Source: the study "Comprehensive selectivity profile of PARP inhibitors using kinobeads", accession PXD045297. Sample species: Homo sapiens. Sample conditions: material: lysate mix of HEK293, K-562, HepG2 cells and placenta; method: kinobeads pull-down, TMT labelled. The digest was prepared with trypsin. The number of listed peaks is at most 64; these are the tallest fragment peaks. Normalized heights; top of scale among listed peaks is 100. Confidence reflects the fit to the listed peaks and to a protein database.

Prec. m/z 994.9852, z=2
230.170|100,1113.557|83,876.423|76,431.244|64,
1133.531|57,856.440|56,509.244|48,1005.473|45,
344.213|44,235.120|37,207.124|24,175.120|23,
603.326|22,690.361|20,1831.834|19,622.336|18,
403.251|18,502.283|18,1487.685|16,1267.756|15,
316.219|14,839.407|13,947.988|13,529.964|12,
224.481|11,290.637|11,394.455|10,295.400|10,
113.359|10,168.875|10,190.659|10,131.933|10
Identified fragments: 175.120 y1, 509.244 y4, 622.336 y5, 856.440 y7, 1113.557 y9, 1487.685 y13, 344.213 b1, 431.244 b2, 502.283 b3, 603.326 b4, 690.361 b5, 876.423 b7, 1005.473 b8, 1133.531 b9, 839.407 y7-NH3, 316.219 a1, 403.251 a2, 207.124 internal PH-CO, 235.120 internal PH, 230.170 intact tag
Top candidate: [TMT6plex]-NSATSADEQPHIGNYR (almost certain, 99%)
Theoretical neutral mass: 1987.9551 Da | Explained intensity: 85% | Cleavages seen: 11 of 15 | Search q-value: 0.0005 | Protein's organism: Homo sapiens | Measured neutral mass: 1987.956 Da